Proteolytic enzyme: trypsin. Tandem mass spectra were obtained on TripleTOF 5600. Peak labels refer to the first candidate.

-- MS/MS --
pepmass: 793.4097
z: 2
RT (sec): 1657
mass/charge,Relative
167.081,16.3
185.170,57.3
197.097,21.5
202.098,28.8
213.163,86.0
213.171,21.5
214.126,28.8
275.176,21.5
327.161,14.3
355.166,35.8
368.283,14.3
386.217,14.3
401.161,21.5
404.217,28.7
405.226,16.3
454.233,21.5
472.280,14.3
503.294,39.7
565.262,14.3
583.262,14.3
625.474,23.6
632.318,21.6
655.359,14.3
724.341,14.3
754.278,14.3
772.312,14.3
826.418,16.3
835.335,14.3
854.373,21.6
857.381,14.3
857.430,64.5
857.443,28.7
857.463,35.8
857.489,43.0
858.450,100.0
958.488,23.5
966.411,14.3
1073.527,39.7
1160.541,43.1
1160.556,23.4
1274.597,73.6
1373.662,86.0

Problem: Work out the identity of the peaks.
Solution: 275.176 y3, 404.217 y4, 503.294 y5, 632.318 y6, 857.430 y8, 958.488 y9, 1073.527 y10, 1160.541 y11, 1274.597 y12, 1373.662 y13, 213.163 b2, 826.418 b8, 386.217 y4-H2O, 185.170 a2, 355.166 int(PQE), 454.233 int(PQEV), 405.226 y4 iso1

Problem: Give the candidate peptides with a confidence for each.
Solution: {"LVVNSDTPQEVEAGK": "very high"}

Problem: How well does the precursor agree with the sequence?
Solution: The mass error is +3.4 ppm, as the calculated m/z is 793.4070.

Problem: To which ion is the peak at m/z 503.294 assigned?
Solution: m/z 503.294 is due to y5, that is, the last 5 residues (VEAGK), charge 1+.

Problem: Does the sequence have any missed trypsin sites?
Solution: No.